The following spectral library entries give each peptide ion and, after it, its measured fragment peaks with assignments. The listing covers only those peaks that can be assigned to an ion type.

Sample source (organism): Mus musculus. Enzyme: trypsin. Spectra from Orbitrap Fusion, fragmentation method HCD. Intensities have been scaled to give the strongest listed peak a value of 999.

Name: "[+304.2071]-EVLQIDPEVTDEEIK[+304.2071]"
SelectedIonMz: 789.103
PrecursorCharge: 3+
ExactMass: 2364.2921
mz: [1363.733,1327.754,1228.684,1137.629,1038.568,1002.583,937.521,887.555,822.494,804.481,774.471,746.475,693.449,682.370,675.438,673.366,646.412,564.406,542.248,533.328,505.333,475.169,451.322,441.198,434.258,427.222,346.125,342.130,326.172,305.215,259.093,245.077,229.119,227.103,217.082,213.087,201.123,199.108,185.092,102.055,101.071]
rel_int: [67,47,123,45,240,875,119,329,154,53,595,78,159,48,43,42,430,394,112,425,64,40,999,41,230,41,51,155,153,115,56,63,46,512,91,99,45,148,37,34,48]
assignment: ["y9","b9","b8","y7","y6","b6","y5","b5","y4","y4-H2O","b4","a4","y3","y9++","y3-H2O","y9-H2O++","b3","y2","int(PEVTD)","b2","a2","int(TDEE)","y1","int(DPEV)","b1","int(PEVT)","int(TDE)","int(DPE)","int(IDP)","intact tag","int(EE)","int(DE)","int(ID)","int(PE)","int(TD)","int(DP)","int(VT)","int(PE-CO)","int(DP-CO)","E immonium","Q immonium"]
Reliability: secure, 99%

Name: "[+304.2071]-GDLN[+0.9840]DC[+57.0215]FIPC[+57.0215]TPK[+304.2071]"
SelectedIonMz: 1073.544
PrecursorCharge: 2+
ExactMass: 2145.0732
mz: [1240.581,1127.505,980.435,906.507,705.375,590.349,548.375,477.264,451.323,199.109]
rel_int: [256,295,129,999,246,160,887,162,268,92]
assignment: ["b8","b7","b6","y5","b4","b3","y2","b2","y1","int(TP)"]
Reliability: secure, 99%

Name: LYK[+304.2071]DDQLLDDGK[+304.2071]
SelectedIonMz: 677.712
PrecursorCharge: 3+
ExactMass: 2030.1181
mz: [1067.564,964.565,939.514,851.482,826.430,824.488,791.424,738.398,720.386,711.401,709.462,663.366,623.370,534.288,525.283,508.343,470.261,451.322,359.119,305.216,277.156,249.160,136.076,101.071]
rel_int: [228,173,189,707,153,157,190,999,109,185,139,307,588,121,94,636,130,798,177,433,88,258,575,143]
assignment: ["b6","y6","b5","y5","int(YK[+304.2071]DD)","b4","int(K[+304.2071]DDQ)","y4","y4-H2O","int(YK[+304.2071]D)","b3","int(K[+304.2071]DD)","y3","b6++","b6-H2O++","y2","b5++","y1","int(DDQ)","intact tag","b2","a2","Y immonium","Q immonium"]
Reliability: secure, 99%